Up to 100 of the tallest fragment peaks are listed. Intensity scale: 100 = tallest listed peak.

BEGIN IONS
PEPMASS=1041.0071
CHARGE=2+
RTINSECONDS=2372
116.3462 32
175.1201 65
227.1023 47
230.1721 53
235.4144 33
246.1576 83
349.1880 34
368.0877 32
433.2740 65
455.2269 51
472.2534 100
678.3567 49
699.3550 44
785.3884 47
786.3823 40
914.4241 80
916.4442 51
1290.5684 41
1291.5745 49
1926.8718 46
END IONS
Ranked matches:
#1 [TMTpro]-QMNLGFGDESPEPEAR: near certain
Calculated mass: 2079.9856 Da | Share of listed intensity explained: 65% | Backbone bonds with an ion: 8 of 15 | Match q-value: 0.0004 | Protein's organism: Mus musculus | Precursor neutral mass: 2080.000 Da
Ions assigned: 175.1201: y1, 227.1023: int. PE, 246.1576: y2, 433.2740: b1, 455.2269: y4-NH3, 472.2534: y4, 678.3567: b3, 785.3884: y7, 914.4241: y8, 1290.5684: y12, 1291.5745: y12 M+1

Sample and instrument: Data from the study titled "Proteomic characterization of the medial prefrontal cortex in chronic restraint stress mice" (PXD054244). Sample source (organism): Mus musculus. Experimental condition: material: medial prefrontal cortex. Digestion enzyme: trypsin. These spectra were measured on Orbitrap Fusion Lumos.